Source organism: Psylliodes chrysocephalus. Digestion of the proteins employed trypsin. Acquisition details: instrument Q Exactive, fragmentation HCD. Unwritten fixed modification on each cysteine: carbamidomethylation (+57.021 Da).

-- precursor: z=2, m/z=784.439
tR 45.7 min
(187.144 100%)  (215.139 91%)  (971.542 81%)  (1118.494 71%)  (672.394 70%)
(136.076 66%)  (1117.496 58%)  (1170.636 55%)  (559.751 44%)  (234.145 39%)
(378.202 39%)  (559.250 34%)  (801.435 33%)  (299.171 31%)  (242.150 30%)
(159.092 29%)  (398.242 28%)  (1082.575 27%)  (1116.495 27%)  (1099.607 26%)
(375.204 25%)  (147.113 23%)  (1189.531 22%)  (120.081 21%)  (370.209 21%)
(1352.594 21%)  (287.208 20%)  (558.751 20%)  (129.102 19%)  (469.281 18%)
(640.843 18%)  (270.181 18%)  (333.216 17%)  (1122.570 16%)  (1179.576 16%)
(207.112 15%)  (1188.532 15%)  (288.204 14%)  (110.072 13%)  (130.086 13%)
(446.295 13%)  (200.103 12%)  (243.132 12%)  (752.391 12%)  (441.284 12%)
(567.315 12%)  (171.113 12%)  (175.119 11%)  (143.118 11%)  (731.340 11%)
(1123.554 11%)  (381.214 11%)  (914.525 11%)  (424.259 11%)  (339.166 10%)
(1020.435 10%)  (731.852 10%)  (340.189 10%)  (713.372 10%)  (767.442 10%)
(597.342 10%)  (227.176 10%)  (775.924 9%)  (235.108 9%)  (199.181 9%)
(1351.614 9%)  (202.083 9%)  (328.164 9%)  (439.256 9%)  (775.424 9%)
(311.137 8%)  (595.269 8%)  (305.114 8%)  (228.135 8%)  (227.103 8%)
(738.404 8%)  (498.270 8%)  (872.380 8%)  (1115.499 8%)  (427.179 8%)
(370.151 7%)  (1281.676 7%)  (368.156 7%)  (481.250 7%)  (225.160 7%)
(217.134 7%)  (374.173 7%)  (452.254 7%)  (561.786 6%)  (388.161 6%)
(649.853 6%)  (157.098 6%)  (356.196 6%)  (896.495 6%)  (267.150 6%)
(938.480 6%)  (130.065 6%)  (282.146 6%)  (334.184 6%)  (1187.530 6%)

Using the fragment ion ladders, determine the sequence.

The precursor at m/z 784.439, charge 2+, has a neutral mass of 1566.863 Da.

y ladder, starting at 19.018 for water plus a proton, read from the C-terminus:
y1 147.113: +128.095 = K
y2 234.145: +87.032 = S
y3 333.216: +99.071 = V
y4 446.295: +113.079 = L/I
y6 672.394: +226.099 = a gap consistent with E + P
y7 801.435: +129.041 = E
y8 914.525: +113.090 = L/I
y9 971.542: +57.017 = G
y10 1099.607: +128.065 = Q
y11 1170.636: +71.029 = A
Gap between the last y ion and the whole peptide (MH+): 397.23 = a gap, left open

b ions: N-terminus first, starting mass one proton (1.007):
b? 157.098: +156.091 = a gap consistent with R, or G + V
b? 270.181: +113.083 = L/I
b? 398.242: +128.061 = Q
b? 469.281: +71.039 = A
b? 597.342: +128.061 = Q
b? 767.442: +170.100 = a gap consistent with A + V, or G + L/I
b? 896.495: +129.053 = E

The steps fix <gap 156.091>LQAQGLE<gap 226.099>LVSK, where a mass stands for residues that they leave open. L = Leu or Ile.

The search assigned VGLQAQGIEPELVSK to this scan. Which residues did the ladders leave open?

VG accounts for the 156.091 gap (calc. 156.090).
PE accounts for the 226.099 gap (calc. 226.095).
Whole peptide: calculated 1566.862 Da, measured 1566.863.

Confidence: 0.99
Labelled peaks: {"129.102": "a2", "130.086": "y1-NH3", "147.113": "y1", "157.098": "b2", "234.145": "y2", "270.181": "b3", "299.171": "int(GLQ)", "328.164": "int(QAQ)", "333.216": "y3", "340.189": "int(IEP)", "370.209": "int(GLQA)", "381.214": "b4-NH3", "398.242": "b4", "439.256": "int(PELV)", "441.284": "a5", "446.295": "y4", "452.254": "b5-NH3", "469.281": "b5", "597.342": "b6", "640.843": "y12-H2O²⁺", "649.853": "y12²⁺", "672.394": "y6", "767.442": "b8", "775.424": "parent-H2O²⁺", "775.924": "parent-NH3²⁺", "801.435": "y7", "896.495": "b9", "914.525": "y8", "971.542": "y9", "1082.575": "y10-NH3", "1099.607": "y10", "1122.570": "b11", "1170.636": "y11", "1281.676": "y12-NH3"}